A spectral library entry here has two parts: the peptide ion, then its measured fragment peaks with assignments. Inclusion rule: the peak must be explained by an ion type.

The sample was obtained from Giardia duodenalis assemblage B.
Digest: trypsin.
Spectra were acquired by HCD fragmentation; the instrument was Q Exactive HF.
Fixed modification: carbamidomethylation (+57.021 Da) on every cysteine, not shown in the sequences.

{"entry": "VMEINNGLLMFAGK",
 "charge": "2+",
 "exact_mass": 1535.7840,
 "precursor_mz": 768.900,
 "mass_to_charge": [120.081,129.102,130.086,147.113,171.113,186.123,199.181,200.139,203.121,204.135,215.139,227.175,228.134,231.116,243.134,261.091,275.171,276.133,285.156,360.159,422.240,553.282,666.366,710.358,836.471,950.515,1047.524,1064.556,1177.639,1306.678],
 "h": [0.43,0.39,0.09,0.19,0.10,0.07,0.15,0.08,1.00,0.27,0.26,0.12,0.10,0.79,0.09,0.25,0.36,0.08,0.08,0.51,0.42,0.34,0.26,0.07,0.31,0.21,0.12,0.45,0.21,0.19],
 "ion": ["F immonium","y1-H2O+","y1-NH3+","y1+","GL internal","y2-H2O+","LL-CO internal","IN-CO internal","a2+","y2+","EI-CO internal","LL internal","IN internal","b2+","EI internal","ME internal","y3+","FAG internal","NGL internal","b3+","y4+","y5+","y6+","y13-H2O++","y8+","y9+","y10-NH3+","y10+","y11+","y12+"]}
Conf.: firm, 99%

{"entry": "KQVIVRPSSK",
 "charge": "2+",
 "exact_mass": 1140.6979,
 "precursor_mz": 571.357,
 "mass_to_charge": [84.045,84.081,86.097,101.071,101.108,129.102,130.087,147.113,239.150,240.134,257.161,339.201,356.229,418.233,498.305,507.311,574.332,673.399,786.483,885.550,996.585,1013.612],
 "h": [0.04,0.84,0.08,0.10,0.11,1.00,0.06,0.14,0.17,0.21,0.08,0.04,0.06,0.05,0.10,0.14,0.07,0.15,0.27,0.50,0.05,0.25],
 "ion": ["Q-NH3 immonium","K-NH3 immonium","L/I immonium","Q immonium","a1+","y1-H2O+","y1-NH3+","y1+","b2-H2O+","b2-NH3+","b2+","b3-NH3+","b3+","y4+","b9++","y9++","y5+","y6+","y7+","y8+","y9-NH3+","y9+"]}
Conf.: firm, 99%

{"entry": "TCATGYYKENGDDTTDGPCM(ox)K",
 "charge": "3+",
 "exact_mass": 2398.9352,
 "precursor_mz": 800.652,
 "mass_to_charge": [234.092,262.086,292.166,294.147,322.140,333.123,434.170,487.230,544.253,551.241,608.254,659.281,723.281,760.328,792.329,824.326,925.371,983.878,1034.420,1037.934,1040.414,1061.410,1069.943,1212.428,1455.509],
 "h": [0.26,1.00,0.13,0.13,0.08,0.39,0.15,0.08,0.52,0.10,0.66,0.14,0.28,0.17,0.10,0.22,0.17,0.18,0.25,0.20,0.16,0.11,0.36,0.13,0.10],
 "ion": ["a2+","b2+","YK internal","y2+","TGY internal","b3+","b4+","y4-CH4SO+","y5-CH4SO+","y4+","y5+","y6-CH4SO+","y6+","y7-CH4SO+","y14++","y7+","y8+","y17++","y18++","y19-CH4SO++","y9+","y19-NH3++","y19++","y11+","y13+"]}
Conf.: firm, 99%

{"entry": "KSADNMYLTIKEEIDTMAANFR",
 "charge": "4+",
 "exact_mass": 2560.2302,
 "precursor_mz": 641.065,
 "mass_to_charge": [187.145,205.101,215.140,217.082,233.096,257.124,259.093,305.162,322.187,355.173,402.198,419.204,436.230,490.241,499.213,507.268,516.243,561.286,578.305,630.257,647.284,697.849,703.844,709.346,712.841,762.372,818.916,819.902,867.433,867.924,876.431,907.405,917.945,923.429,925.426,926.948,1006.467,1024.476,1119.552,1120.537,1137.562],
 "h": [0.02,0.05,0.02,0.03,0.03,0.02,0.02,0.04,0.05,0.02,0.05,0.04,0.21,0.02,0.05,0.55,0.03,0.04,1.00,0.04,0.17,0.03,0.02,0.20,0.02,0.09,0.03,0.03,0.03,0.02,0.16,0.03,0.06,0.11,0.05,0.06,0.03,0.07,0.05,0.02,0.13],
 "ion": ["LT-CO internal","TM-CO internal","LT internal","DT internal","TM internal","AAN internal","EE internal","y2-NH3+","y2+","y6++","b4+","y3-NH3+","y3+","y4-NH3+","b5-NH3+","y4+","b5+","y5-NH3+","y5+","b6-NH3+","b6+","b12++","y12-H2O++","y6+","y12++","b13++","b14++","y14++","b15-H2O++","b15-NH3++","b15++","y8-H2O+","b16-H2O++","b8+","y8+","b16++","b9-H2O+","b9+","b10-H2O+","b20++","b10+"]}
Conf.: firm, 99%

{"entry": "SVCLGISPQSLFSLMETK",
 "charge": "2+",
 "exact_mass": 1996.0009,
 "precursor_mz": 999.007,
 "mass_to_charge": [147.113,159.113,171.113,183.114,187.108,201.124,226.119,246.127,248.161,274.121,329.130,331.144,347.138,359.193,377.203,426.236,442.209,444.229,499.230,508.243,517.246,612.322,621.326,640.829,708.358,855.423,968.513,1055.538,1183.594,1262.639,1280.657,1349.668,1367.687,1480.769,1537.792],
 "h": [0.13,0.28,0.12,0.08,0.37,0.07,0.15,0.27,0.15,0.25,0.10,0.42,0.70,0.10,0.09,0.08,0.10,0.11,0.43,0.18,0.19,0.09,0.10,0.07,0.26,0.19,0.09,0.16,0.08,0.08,0.99,0.12,1.00,0.17,0.47],
 "ion": ["y1+","a2+","LG internal","IS-H2O internal","b2+","IS internal","PQ internal","CL-CO internal","y2+","CL internal","b3-H2O+","CLG internal","b3+","y3-H2O+","y3+","ISPQ internal","b4-H2O+","CLGI internal","b5-H2O+","y4+","b5+","b6-H2O+","y5+","y11++","y6+","y7+","y8+","y9+","y10+","y11-H2O+","y11+","y12-H2O+","y12+","y13+","y14+"]}
Conf.: firm, 99%